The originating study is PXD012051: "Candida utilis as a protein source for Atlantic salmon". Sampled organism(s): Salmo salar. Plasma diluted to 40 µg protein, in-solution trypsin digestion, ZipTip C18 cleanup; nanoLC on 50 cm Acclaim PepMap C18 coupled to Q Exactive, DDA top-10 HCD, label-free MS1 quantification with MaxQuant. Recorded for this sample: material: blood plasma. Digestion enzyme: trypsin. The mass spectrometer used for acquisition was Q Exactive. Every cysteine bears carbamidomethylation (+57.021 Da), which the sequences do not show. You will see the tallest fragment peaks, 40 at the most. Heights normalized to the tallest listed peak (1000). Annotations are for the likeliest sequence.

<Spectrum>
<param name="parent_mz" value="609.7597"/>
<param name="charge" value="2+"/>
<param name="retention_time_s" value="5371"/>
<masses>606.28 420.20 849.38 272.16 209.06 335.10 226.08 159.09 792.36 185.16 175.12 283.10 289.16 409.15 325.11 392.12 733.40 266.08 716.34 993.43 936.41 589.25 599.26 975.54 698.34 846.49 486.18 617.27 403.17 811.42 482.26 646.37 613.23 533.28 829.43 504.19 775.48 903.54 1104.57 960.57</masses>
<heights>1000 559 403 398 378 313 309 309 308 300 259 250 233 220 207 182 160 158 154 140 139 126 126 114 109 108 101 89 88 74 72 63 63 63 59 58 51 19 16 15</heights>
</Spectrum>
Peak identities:
159.09  immonium W
175.12  y1
209.06  b2-NH3
226.08  b2
266.08  b3-NH3
283.10  b3
289.16  y2
403.17  y3-NH3
409.15  b5-H2O
420.20  y3
589.25  y4-NH3
606.28  y4
613.23  b6
792.36  y5
849.38  y6
936.41  y7
993.43  y8
Peptide matches: {"QD[-18.0106]GSGWWMNR": 0.90}
Mods: dehydration on D2
Chemical formula: C53H71N17O15S
Calculated mass: 1217.5036 Da
Share of listed intensity explained: 63%
Backbone bonds with an ion: 8 of 9
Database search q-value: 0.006
Precursor neutral mass: 1217.505 Da
Order not shown by the fragments: Q1-D2